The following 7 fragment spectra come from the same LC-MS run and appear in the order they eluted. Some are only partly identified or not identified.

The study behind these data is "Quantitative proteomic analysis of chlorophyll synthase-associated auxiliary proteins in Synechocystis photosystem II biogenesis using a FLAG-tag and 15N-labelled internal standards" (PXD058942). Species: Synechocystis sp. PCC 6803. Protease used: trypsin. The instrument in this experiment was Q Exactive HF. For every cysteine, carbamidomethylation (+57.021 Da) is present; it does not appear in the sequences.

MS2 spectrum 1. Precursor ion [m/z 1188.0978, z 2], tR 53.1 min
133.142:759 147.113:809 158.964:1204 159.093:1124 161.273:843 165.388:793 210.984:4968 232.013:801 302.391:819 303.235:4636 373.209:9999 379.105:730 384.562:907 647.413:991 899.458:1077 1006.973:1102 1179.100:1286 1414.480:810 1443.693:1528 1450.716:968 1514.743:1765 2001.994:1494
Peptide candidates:
#1 RVDSQLAEGASLSEAWSTIPEK selected as M+1, probability 0.60
#2 something unlisted, probability 0.40
Neutral mass: 2374.181 Da (M+1 peak)
Ions assigned:
- 147.113: y1
- 373.209: y3
- 899.458: b8
- 1514.743: b15
- 2001.994: b19
- 159.093: imm W

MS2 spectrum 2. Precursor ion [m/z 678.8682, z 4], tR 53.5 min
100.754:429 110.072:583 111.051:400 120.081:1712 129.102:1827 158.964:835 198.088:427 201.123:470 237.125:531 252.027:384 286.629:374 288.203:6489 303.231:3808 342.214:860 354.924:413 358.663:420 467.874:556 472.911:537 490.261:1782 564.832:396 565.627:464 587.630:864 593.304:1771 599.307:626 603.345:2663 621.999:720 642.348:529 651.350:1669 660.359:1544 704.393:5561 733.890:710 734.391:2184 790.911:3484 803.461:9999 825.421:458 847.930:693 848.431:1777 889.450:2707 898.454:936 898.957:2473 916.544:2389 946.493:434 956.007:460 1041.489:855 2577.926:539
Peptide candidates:
#1 KNVPSGVAHIQSTFNNTIVTISDIR selected as M+1, probability 0.90
Protein: Small ribosomal subunit protein uS11 (rpsK, P73298); Protein positions: 15-39; Protein's organism: Synechocystis sp.; Neutral mass: 2711.444 Da (M+1 peak); Stretches of unproven order: K1-V3, P4-T13, S22-D23, I24-R25
Ions assigned:
- 288.203: y2
- 490.261: y4
- 603.345: y5
- 704.393: y6
- 803.461: y7
- 916.544: y8
- 342.214: b3
- 660.359: b13 2+
- 733.890: b14 2+
- 790.911: b15 2+
- 847.930: b16 2+
- 565.627: b16 3+
- 898.454: b17 2+
- 599.307: b17 3+
- 651.350: b13-H2O 2+
- 889.450: b17-H2O 2+
- 946.493: b18-NH3 2+
- 201.123: int VT
- 110.072: imm H
- 120.081: imm F
- 734.391: b14 2+ iso1
- 848.431: b16 2+ iso1
- 898.957: b17 2+ iso1

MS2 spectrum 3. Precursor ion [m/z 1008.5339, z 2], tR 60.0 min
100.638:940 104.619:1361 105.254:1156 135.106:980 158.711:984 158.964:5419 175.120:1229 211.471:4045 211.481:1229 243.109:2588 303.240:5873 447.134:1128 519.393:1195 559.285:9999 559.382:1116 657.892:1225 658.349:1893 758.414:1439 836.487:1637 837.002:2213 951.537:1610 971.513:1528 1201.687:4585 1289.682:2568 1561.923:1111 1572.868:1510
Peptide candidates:
#1 NQAEALVNYQLLVPATDR selected as M+1, probability 0.90
Protein: Ribosome maturation factor RimM (rimM, P74035); Protein positions: 86-103; Protein's organism: Synechocystis sp.; Neutral mass: 2015.053 Da (M+1 peak); Stretches of unproven order: N1-Q2, A3-E4, A5-V7, N8-L12, P14-D17
Ions assigned:
- 175.120: y1
- 559.285: y5
- 658.349: y6
- 1289.682: y11
- 1572.868: y14
- 243.109: b2

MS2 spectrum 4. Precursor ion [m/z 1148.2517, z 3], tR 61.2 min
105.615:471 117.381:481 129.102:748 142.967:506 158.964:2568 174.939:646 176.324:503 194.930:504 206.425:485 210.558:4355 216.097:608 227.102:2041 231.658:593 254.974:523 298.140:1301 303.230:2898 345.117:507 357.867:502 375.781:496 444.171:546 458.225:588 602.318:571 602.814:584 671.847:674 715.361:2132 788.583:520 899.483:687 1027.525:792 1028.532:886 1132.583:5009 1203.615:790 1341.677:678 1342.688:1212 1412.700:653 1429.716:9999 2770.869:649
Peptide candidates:
#1 KTPETDLLETNVAAADDLIPEAPANTTLDTTAK selected as M+3, probability 0.60
#2 something unlisted, probability 0.40
Neutral mass: 3441.733 Da (M+3 peak)
Ions assigned:
- 1132.583: y11
- 1203.615: y12
- 602.318: y12 2+
- 1429.716: y14
- 715.361: y14 2+
- 1027.525: b9
- 1341.677: b12
- 1412.700: b13
- 129.102: y1-H2O
- 216.097: int TN
- 227.102: int PE
- 298.140: int PEA
- 458.225: int LETN
- 602.814: y12 2+ iso1
- 1028.532: b9 iso1
- 1342.688: b12 iso1

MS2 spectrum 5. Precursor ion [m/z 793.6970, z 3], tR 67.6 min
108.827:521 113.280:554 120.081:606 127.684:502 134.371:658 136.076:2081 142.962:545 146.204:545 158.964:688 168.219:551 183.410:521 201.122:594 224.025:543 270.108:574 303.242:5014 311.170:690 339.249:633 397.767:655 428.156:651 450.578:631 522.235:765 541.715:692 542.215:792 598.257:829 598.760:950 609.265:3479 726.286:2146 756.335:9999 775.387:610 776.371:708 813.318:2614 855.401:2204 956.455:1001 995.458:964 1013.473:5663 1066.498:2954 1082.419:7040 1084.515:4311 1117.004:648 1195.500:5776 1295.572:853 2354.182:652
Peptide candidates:
#1 YDYHFSPGDIVAGTVFSMESR selected as M+1, probability 0.99
Protein: Small ribosomal subunit protein bS1A (rps1A, P73530); Protein positions: 24-44; Protein's organism: Synechocystis sp.; Neutral mass: 2378.069 Da (M+1 peak); Stretches of unproven order: Y1-F5, P7-D9, M18-R21
Ions assigned:
- 522.235: y4
- 609.265: y5
- 756.335: y6
- 855.401: y7
- 956.455: y8
- 1013.473: y9
- 1084.515: y10
- 726.286: b5
- 813.318: b6
- 1082.419: b9
- 541.715: b9 2+
- 1195.500: b10
- 598.257: b10 2+
- 995.458: y9-H2O
- 1066.498: y10-H2O
- 201.122: int TV
- 270.108: int PGD
- 120.081: imm F
- 136.076: imm Y
- 542.215: b9 2+ iso1
- 598.760: b10 2+ iso1

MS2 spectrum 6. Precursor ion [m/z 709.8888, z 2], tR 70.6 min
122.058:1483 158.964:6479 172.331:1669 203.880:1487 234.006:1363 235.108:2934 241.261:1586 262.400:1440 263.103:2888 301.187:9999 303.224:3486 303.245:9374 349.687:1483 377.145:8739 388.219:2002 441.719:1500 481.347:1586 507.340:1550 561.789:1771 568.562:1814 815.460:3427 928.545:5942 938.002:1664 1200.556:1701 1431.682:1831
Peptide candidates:
#1 DFNLLSLNLSPGK selected as M+1, probability 0.99
Protein: Slr1552 protein (slr1552, P73446); Protein positions: 788-800; Protein's organism: Synechocystis sp.; Neutral mass: 1417.763 Da (M+1 peak); Stretches of unproven order: D1-F2, S6-L9, P11-K13
Ions assigned:
- 301.187: y3
- 388.219: y4
- 815.460: y8
- 928.545: y9
- 263.103: b2
- 377.145: b3
- 235.108: a2

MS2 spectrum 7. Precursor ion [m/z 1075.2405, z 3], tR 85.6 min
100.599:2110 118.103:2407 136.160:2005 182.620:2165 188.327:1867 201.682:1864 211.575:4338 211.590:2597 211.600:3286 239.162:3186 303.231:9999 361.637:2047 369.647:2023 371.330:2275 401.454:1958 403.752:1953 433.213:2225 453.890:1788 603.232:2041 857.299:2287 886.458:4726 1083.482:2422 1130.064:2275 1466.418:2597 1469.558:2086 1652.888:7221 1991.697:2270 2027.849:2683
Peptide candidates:
#1 FADVPLDQLETQVIPAPFIQIPLGVTEDR selected as M+2, probability 0.55
#2 something unlisted, probability 0.45
Neutral mass: 3222.700 Da (M+2 peak)
Ions assigned:
- 886.458: y8
- 1652.888: y15
- 433.213: b4